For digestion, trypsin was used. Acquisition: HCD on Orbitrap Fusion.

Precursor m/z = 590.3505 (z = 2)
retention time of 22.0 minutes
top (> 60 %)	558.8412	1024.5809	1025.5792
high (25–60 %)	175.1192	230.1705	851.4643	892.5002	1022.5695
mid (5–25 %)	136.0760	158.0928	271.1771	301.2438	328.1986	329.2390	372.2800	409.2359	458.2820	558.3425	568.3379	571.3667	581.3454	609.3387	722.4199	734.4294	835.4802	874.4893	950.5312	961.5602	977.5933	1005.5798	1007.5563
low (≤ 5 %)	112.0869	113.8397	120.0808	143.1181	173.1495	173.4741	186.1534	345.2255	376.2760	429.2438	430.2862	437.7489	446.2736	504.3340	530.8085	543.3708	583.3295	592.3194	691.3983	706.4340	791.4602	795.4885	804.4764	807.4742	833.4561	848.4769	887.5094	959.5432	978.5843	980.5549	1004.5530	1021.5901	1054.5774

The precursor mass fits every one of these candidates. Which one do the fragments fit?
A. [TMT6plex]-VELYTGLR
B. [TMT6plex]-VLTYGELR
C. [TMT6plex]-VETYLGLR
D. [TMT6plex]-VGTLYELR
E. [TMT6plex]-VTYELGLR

[TMT6plex]-VELYTGLR, choice A. How many b and y ions does each candidate match? 13 for A, 7 for B, 9 for C, 5 for D and 8 for E.

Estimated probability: 0.99
Ions assigned:
y(1) 175.12
y(3) 345.23
y(4) 446.27
y(5) 609.34
y(6) 722.42
y(7) 851.46
b(1) 329.24
b(2) 458.28
b(3) 571.37
b(4) 734.43
b(5) 835.48
b(6) 892.50
b(7) 1005.58
y(1)-NH3 158.09
y(2)-NH3 271.18
y(3)-NH3 328.20
y(4)-NH3 429.24
y(7)-H2O 833.46
b(6)-H2O 874.49
a(1) 301.24
a(2) 430.29
a(3) 543.37
a(4) 706.43
a(7) 977.59
prec-H2O²⁺ 581.35
immonium R-NH3 112.09
immonium Y 136.08
cleaved tag 230.17